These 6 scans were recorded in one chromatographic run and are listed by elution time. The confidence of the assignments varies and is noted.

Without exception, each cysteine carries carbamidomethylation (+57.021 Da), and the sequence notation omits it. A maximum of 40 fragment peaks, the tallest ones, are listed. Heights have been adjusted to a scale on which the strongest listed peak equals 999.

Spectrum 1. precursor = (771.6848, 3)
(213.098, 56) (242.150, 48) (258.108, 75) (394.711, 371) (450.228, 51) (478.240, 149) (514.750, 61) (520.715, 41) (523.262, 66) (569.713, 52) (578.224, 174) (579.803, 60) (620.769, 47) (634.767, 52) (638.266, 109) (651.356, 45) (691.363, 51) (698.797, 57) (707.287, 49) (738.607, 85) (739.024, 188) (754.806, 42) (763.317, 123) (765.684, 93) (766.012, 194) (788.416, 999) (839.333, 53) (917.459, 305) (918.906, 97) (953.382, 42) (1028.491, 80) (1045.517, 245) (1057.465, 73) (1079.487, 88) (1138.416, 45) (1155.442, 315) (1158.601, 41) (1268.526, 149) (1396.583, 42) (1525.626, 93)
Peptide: SRS(+79.97)NLSNNSDIQEPGRPPAGH (medium) or S(+79.97)RSNLSNNSDIQEPGRPPAGH (very low)
The peaks do not settle the modification site.
Measured neutral mass: 2312.033 Da
Interpreted peaks (top candidate):
m/z 213.098: y2
m/z 242.150: int(IQ)
m/z 258.108: int(QE)
m/z 394.711: y8²⁺
m/z 450.228: y9-H2O²⁺
m/z 478.240: y5
m/z 514.750: y10-NH3²⁺
m/z 520.715: b9²⁺
m/z 523.262: y10²⁺
m/z 569.713: b10-NH3²⁺
m/z 578.224: b10²⁺
m/z 579.803: y11²⁺
m/z 634.767: b11²⁺
m/z 638.266: b5
m/z 691.363: y7
m/z 698.797: b12²⁺
m/z 707.287: b6-H2O
m/z 739.024: parent-H3PO4³⁺
m/z 754.806: b13-NH3²⁺
m/z 763.317: b13²⁺
m/z 765.684: parent-H2O³⁺
m/z 766.012: parent-NH3³⁺
m/z 788.416: y8
m/z 839.333: b7
m/z 917.459: y9
m/z 953.382: b8
m/z 1028.491: y10-NH3
m/z 1045.517: y10
m/z 1057.465: b10-H3PO4
m/z 1079.487: b20²⁺
m/z 1138.416: b10-NH3
m/z 1155.442: b10
m/z 1158.601: y11
m/z 1268.526: b11
m/z 1396.583: b12
m/z 1525.626: b13

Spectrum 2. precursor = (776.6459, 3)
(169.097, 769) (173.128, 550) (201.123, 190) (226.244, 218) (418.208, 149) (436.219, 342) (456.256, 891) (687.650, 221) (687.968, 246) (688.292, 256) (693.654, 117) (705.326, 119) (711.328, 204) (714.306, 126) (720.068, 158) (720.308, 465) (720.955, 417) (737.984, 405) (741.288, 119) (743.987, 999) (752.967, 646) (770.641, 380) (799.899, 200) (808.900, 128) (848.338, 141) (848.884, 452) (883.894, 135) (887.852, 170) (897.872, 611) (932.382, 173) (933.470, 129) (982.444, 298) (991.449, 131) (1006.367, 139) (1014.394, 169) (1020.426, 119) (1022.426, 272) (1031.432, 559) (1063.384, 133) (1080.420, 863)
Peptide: APPTS(+79.97)PPQERS(+79.97)PYHS(+79.97)PPSR (medium) or APPTS(+79.97)PPQERS(+79.97)PY(+79.97)HSPPSR (very low) or APPTS(+79.97)PPQERSPY(+79.97)HS(+79.97)PPSR (very low)
The peaks do not settle the modification site.
From protein: Putative extensin (At2g46630, Q9ZNU3)
Position in protein: 81-99
Measured neutral mass: 2326.916 Da
Interpreted peaks (top candidate):
m/z 169.097: b2
m/z 436.219: b5-H3PO4
m/z 456.256: y4
m/z 743.987: parent-H3PO4³⁺
m/z 752.967: y18³⁺
m/z 770.641: parent-H2O³⁺
m/z 848.884: y14-H3PO4²⁺
m/z 887.852: b15-H3PO4²⁺
m/z 897.872: y14²⁺
m/z 932.382: y15-H3PO4²⁺
m/z 1020.426: y8
m/z 1031.432: y17-H3PO4²⁺
m/z 1080.420: y17²⁺

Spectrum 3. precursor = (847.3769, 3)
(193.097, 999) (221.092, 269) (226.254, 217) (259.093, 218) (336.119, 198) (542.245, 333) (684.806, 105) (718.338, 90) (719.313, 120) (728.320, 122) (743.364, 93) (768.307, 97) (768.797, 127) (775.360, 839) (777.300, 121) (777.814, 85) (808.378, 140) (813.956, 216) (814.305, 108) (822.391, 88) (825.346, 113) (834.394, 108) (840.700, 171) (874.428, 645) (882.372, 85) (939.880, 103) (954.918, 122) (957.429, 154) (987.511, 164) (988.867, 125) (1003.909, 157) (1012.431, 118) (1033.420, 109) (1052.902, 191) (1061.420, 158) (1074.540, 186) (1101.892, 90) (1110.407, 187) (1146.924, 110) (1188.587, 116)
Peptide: KNSLES(+79.97)GN(+0.98)GSPEANSLVGNDENVK (medium) or KN(+0.98)SLES(+79.97)GNGSPEANSLVGNDENVK (very low)
Measured neutral mass: 2539.109 Da
Interpreted peaks (top candidate):
m/z 684.806: b14-H3PO4²⁺
m/z 718.338: y6
m/z 728.320: b15-H3PO4²⁺
m/z 743.364: y14²⁺
m/z 768.307: b15-H2O²⁺
m/z 768.797: b15-NH3²⁺
m/z 775.360: y7
m/z 825.346: b16-NH3²⁺
m/z 834.394: b17-H3PO4²⁺
m/z 874.428: y8
m/z 957.429: b10-H3PO4
m/z 987.511: y9
m/z 1074.540: y10
m/z 1188.587: y11

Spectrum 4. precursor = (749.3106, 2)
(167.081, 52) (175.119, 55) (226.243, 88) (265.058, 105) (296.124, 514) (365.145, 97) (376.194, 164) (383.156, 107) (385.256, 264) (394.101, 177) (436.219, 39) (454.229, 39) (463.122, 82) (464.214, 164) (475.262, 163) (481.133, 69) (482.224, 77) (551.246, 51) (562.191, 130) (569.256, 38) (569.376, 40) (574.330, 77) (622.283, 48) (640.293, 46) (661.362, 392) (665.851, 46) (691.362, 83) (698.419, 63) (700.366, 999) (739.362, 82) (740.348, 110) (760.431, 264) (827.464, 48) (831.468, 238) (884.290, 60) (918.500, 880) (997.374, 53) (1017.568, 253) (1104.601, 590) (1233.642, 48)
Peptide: S(+79.97)SDGDEEEAIPLR (medium) or SS(+79.97)DGDEEEAIPLR (very low)
The peaks do not settle the modification site.
Measured neutral mass: 1496.607 Da
Interpreted peaks (top candidate):
m/z 175.119: y1
m/z 385.256: y3
m/z 569.376: y5
m/z 698.419: y6
m/z 827.464: y7

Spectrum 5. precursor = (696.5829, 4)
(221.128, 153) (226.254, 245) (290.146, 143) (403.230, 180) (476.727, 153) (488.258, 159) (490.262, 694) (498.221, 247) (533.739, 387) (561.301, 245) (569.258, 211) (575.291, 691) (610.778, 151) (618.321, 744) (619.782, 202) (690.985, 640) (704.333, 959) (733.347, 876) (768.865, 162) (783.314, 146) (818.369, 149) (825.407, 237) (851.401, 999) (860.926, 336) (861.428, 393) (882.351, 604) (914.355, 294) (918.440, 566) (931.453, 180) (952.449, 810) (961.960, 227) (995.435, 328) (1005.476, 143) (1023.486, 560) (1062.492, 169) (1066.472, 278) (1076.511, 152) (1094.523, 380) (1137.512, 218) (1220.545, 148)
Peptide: IGIAHSPAW(+3.99)FEAHDLADSQDGASIDR (very low)
Measured neutral mass: 2782.302 Da
Interpreted peaks:
m/z 290.146: y2
m/z 403.230: y3
m/z 490.262: y4
m/z 561.301: y5
m/z 618.321: y6
m/z 733.347: y7
m/z 768.865: b14²⁺
m/z 825.407: b15²⁺
m/z 860.926: b16²⁺
m/z 861.428: b16²⁺ isotope
m/z 918.440: b17²⁺
m/z 961.960: b18²⁺
m/z 1137.512: y21-H2O²⁺

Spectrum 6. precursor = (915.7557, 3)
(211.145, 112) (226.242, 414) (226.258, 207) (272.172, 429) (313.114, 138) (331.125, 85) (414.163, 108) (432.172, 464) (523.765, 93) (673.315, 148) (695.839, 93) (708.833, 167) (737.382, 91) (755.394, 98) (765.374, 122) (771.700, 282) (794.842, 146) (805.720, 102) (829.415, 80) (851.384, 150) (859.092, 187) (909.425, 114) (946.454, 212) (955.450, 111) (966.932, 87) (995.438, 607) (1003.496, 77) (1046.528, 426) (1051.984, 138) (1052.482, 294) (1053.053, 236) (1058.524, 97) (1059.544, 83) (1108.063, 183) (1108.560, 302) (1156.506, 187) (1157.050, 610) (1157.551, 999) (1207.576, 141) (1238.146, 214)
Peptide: DSQTPLLGGENPELHPSDFTGVT(+79.97)PR via the M+1 peak (medium) or DSQTPLLGGENPELHPSDFT(+79.97)GVTPR via the M+1 peak (very low) or DSQTPLLGGENPELHPS(+79.97)DFTGVTPR via the M+1 peak (very low)
The peaks do not settle the modification site.
Measured neutral mass: 2744.245 Da (M+1 peak)
Interpreted peaks (top candidate):
m/z 211.145: int(PL)
m/z 272.172: y2
m/z 313.114: b3-H2O
m/z 331.125: b3
m/z 414.163: b4-H2O
m/z 432.172: b4
m/z 737.382: b7-H2O
m/z 755.394: b7
m/z 909.425: parent-H2O³⁺
m/z 946.454: y18-H3PO4²⁺
m/z 966.932: y17²⁺
m/z 995.438: y18²⁺
m/z 1051.984: y19²⁺
m/z 1052.482: y19²⁺ isotope
m/z 1058.524: y10-H3PO4
m/z 1059.544: y20-H3PO4²⁺
m/z 1108.063: y21-H3PO4²⁺
m/z 1108.560: y21-H3PO4²⁺ isotope
m/z 1156.506: y10
m/z 1157.050: y21²⁺
m/z 1157.551: y21²⁺ isotope
m/z 1207.576: y22²⁺

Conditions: Sample: Arabidopsis thaliana. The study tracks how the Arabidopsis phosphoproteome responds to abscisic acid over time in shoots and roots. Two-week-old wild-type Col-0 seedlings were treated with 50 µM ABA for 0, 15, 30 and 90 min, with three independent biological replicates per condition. Recorded for this sample: strain: Col-0; genotype: wild type; material: root; treatment: abscisic acid (ABA); dose: 50 µM; time: 0 min; extract: phosphopeptide enrichment (HAMMOC). The proteins underwent trypsin digestion. Spectra from Q Exactive, fragmentation method HCD.